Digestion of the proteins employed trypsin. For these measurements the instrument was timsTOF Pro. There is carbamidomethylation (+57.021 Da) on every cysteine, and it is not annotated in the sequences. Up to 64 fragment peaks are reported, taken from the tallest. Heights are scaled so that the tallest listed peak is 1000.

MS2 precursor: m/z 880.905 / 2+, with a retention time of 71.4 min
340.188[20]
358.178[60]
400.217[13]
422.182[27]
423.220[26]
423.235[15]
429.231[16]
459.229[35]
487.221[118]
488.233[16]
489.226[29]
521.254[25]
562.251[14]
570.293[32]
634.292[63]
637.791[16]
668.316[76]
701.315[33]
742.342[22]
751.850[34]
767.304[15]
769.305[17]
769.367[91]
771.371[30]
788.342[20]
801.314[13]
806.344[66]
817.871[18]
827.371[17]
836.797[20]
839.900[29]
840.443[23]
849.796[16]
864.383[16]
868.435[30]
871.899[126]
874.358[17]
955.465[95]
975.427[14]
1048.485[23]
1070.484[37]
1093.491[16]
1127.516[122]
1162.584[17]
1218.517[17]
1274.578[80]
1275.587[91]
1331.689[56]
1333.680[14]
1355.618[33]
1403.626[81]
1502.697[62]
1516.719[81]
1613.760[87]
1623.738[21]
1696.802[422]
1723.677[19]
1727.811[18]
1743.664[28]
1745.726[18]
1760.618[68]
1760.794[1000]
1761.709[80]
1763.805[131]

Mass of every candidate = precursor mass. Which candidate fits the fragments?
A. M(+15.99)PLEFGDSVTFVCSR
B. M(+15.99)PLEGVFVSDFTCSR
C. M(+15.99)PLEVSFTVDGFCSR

A (M(+15.99)PLEFGDSVTFVCSR). Matched ions (b and y): 18 for A, 8 for B and 8 for C.

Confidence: 0.99
Peak labels: y3 at 422.18; y4 at 521.25; y5 at 668.32; y6 at 769.37; y7 at 868.44; y8 at 955.47; y9 at 1070.48; y10 at 1127.52; y11 at 1274.58; y11++ at 637.79; y12 at 1403.63; y13 at 1516.72; y14 at 1613.76; b3 at 358.18; b4 at 487.22; b5 at 634.29; b7 at 806.34; b10 at 1093.49; b5-CH4SO at 570.29; b7-CH4SO at 742.34; b7-H2O at 788.34; a4 at 459.23; precursor-H2O++ at 871.90; precursor at 1760.79; internal PLE at 340.19; y11 iso1 at 1275.59